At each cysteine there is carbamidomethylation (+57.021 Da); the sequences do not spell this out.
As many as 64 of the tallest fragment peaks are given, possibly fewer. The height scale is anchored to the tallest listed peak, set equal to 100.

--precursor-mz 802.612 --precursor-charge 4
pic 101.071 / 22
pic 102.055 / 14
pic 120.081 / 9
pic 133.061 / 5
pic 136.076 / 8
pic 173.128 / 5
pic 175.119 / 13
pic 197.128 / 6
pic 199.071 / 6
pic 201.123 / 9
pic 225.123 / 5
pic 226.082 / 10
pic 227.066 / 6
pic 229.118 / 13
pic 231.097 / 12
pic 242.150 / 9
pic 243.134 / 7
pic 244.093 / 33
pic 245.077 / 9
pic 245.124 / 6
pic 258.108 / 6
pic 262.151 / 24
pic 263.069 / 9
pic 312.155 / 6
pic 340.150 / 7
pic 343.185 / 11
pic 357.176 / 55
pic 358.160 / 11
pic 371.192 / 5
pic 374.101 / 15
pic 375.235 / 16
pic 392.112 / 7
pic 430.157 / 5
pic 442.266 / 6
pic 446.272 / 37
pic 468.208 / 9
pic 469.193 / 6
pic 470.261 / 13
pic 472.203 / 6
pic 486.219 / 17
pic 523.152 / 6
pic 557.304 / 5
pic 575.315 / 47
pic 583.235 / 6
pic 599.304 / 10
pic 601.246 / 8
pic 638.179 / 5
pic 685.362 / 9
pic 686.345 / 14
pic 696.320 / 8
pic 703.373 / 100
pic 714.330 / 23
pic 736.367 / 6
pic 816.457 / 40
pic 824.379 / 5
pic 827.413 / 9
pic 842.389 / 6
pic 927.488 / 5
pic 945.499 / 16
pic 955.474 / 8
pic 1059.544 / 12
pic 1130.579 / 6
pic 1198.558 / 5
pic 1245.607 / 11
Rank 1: IDQIEDLQDQLEDM[+15.9949]MEDANEIQEALSR
Match confidence: uncertain
Close rivals: IDQIEDLQDQLEDMM[+15.9949]EDANEIQEALSR [uncertain]
Same sequence; the site is what is uncertain.
Precursor neutral mass: 3206.419 Da
Explained peaks (first sequence): 101.071 [immonium Q], 102.055 [immonium E], 175.119 [y1], 201.123 [a2], 225.123 [IE-H2O internal], 227.066 [ED-H2O internal], 229.118 [b2], 242.150 [QI internal], 243.134 [IE internal], 244.093 [DQ internal], 245.077 [ED internal], 245.124 [y2-NH3], 258.108 [QE internal], 262.151 [y2], 263.069 [DM[+15.9949] internal], 340.150 [b3-NH3], 343.185 [y6-H2O 2+], 357.176 [b3], 358.160 [IED internal], 371.192 [QIE internal], 374.101 [EDM[+15.9949]-H2O internal], 375.235 [y3], 392.112 [EDM[+15.9949] internal], 430.157 [EDAN internal], 442.266 [a4], 446.272 [y4], 470.261 [b4], 472.203 [DLQD internal], 486.219 [DQIE internal], 523.152 [EDM[+15.9949]M internal], 557.304 [y5-H2O], 575.315 [y5], 599.304 [b5], 685.362 [y6-H2O], 686.345 [y6-NH3], 696.320 [b6-H2O], 703.373 [y6], 714.330 [b6], 816.457 [y7], 827.413 [b7], 927.488 [y8-H2O], 945.499 [y8], 955.474 [b8], 1059.544 [y9], 1130.579 [y10], 1198.558 [b10], 1245.607 [y11]

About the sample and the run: The origin of the sample is Homo sapiens. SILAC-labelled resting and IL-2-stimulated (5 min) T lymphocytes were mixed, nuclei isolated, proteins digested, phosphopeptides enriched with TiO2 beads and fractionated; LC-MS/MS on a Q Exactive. Conditions of this sample: material: T lymphocyte nuclei; silac mix: resting vs IL-2 stimulated 5 min. Protease: trypsin. Tandem mass spectra were obtained by HCD.